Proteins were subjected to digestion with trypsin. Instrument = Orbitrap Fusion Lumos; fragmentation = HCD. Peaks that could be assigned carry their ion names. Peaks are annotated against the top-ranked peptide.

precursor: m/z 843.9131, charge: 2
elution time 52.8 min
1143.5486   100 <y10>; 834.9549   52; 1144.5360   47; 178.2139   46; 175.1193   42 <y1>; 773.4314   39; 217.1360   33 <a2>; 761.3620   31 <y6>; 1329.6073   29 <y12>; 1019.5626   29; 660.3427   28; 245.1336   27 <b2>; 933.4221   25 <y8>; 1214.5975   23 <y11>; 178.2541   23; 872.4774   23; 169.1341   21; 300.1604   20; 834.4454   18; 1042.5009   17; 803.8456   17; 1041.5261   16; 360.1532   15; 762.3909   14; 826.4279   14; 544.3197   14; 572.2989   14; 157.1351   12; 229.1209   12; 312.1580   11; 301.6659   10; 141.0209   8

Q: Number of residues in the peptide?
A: It contains 15 residues.

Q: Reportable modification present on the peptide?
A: No modification to report.

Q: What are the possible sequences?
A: LMLDAPLGDWSTPDR (99%)